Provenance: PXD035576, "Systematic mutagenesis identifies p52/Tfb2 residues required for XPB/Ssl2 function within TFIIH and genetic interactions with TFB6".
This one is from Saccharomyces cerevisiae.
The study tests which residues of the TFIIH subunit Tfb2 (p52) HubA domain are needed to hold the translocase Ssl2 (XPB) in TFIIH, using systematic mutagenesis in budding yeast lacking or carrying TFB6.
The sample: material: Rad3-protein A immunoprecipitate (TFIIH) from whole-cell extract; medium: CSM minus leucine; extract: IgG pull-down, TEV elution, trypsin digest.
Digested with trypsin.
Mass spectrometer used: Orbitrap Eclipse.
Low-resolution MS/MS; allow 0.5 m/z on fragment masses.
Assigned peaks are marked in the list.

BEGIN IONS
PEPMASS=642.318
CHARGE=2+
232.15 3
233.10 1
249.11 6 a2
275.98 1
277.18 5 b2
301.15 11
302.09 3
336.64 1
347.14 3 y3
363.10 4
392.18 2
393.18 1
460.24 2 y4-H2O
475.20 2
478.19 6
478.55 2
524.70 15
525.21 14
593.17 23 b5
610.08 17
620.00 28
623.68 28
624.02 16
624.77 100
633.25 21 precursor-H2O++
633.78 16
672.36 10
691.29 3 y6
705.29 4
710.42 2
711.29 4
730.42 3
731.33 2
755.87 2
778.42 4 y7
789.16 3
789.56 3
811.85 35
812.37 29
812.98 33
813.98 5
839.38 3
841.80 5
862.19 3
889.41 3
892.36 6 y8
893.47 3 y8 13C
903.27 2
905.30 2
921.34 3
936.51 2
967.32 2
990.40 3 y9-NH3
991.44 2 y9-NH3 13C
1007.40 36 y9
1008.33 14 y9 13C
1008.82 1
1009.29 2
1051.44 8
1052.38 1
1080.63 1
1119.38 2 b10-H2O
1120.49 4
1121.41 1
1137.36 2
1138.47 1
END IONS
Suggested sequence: YLDNSNVMTVK
Est. probability: 0.99
Other contenders: none
PTMs: none
Calculated monoisotopic mass: 1282.6227 Da
Intensity explained: 23%
Bond coverage: 5 of 10
Measured neutral mass: 1282.621 Da
Residues whose order the peaks leave open: Y1-L2, N6-M8, T9-K11